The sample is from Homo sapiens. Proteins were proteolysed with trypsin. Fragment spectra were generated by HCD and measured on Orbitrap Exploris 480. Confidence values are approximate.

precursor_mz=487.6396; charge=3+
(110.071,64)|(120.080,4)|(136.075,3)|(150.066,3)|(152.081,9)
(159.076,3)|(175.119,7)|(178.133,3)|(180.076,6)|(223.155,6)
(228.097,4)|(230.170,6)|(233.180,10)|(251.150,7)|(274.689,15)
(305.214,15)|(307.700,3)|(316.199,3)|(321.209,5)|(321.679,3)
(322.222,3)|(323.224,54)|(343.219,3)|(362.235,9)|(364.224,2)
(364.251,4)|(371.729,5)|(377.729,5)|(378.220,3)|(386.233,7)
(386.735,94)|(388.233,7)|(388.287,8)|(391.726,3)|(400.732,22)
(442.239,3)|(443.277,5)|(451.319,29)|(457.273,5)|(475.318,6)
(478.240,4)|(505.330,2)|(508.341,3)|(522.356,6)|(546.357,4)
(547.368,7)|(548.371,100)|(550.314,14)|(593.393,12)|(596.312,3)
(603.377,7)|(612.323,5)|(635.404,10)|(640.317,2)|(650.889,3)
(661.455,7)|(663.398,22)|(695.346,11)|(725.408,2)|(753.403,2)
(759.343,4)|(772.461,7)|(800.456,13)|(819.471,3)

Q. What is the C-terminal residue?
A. That is lysine (K).

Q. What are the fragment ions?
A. y(1) +K(+304.21) 451.32, y(2) +P 548.37, y(2)^2 274.69, y(3) +L 661.46, b(3) +(+304.21)-SAS 550.31, b(4) +L 663.40, b(5) +H 800.46, b(5)^2 400.73, b(6)^2 +L 457.27, b(5)-H2O^2 391.73, a(1) 364.25, a(4) 635.40, a(5) 772.46, internal AS 159.08, internal LH-CO 223.16, internal LH 251.15, imm(H) 110.07, intact tag 305.21

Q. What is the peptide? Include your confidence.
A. (+304.21)-SASLHLPK(+304.21) (98%)